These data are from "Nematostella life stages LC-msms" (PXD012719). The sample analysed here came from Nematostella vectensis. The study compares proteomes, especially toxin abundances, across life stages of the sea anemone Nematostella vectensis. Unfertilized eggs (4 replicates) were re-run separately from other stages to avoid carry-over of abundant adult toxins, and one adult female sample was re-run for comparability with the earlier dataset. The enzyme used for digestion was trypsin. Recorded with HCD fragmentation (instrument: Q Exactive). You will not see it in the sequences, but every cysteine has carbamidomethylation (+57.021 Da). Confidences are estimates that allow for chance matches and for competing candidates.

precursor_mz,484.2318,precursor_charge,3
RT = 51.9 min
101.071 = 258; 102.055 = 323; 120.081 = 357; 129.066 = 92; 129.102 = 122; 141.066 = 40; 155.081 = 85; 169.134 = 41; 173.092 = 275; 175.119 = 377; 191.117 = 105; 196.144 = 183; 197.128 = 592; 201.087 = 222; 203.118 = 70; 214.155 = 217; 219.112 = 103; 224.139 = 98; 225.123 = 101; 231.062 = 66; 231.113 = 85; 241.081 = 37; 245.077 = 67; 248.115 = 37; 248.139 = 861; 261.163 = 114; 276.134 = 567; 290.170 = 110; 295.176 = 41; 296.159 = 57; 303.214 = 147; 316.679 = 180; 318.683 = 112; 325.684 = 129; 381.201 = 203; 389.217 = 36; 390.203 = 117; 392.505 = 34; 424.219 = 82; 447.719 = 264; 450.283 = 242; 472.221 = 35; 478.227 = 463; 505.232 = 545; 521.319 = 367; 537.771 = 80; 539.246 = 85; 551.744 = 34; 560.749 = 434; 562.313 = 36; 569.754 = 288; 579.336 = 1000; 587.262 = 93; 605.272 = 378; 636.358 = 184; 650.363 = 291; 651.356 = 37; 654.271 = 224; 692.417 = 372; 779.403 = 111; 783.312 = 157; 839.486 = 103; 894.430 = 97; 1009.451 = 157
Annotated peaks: 175.12: y1+, 303.21: y2+, 450.28: y3+, 521.32: y4+, 261.16: y4++, 650.36: y5+, 325.68: y5++, 779.40: y6+, 390.20: y6++, 894.43: y7+, 447.72: y7++, 1009.45: y8+, 505.23: y8++, 569.75: y9++, 605.27: y10++, 316.68: y5-H2O++, 381.20: y6-H2O++, 560.75: y9-H2O++, 224.14: b2-H2O+, 225.12: b2-NH3+, 295.18: b3-H2O+, 296.16: b3-NH3+, 424.22: b4-H2O+, 539.25: b5-H2O+, 654.27: b6-H2O+, 783.31: b7-H2O+, 101.07: a1+, 214.16: a2+, 478.23: p-H2O+++, 173.09: internal-AE-CO, 191.12: internal-AF-CO, 201.09: internal-AE, 219.11: internal-AF, 231.06: internal-DD, 245.08: internal-ED, 102.06: imm E, 120.08: imm F
Leading candidate: QLAEDDEEAFKR [0.99]
Monoisotopic mass: 1449.6736 Da; Precursor mass error: -0.0 ppm; Explained intensity: 60%; Backbone bonds with an ion: 10 of 11; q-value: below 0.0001; Protein: Large ribosomal subunit protein uL18 (NEMVEDRAFT_v1g236834, A7S1I9); Position in protein: 210-221; Order taken from the database: Q1-L2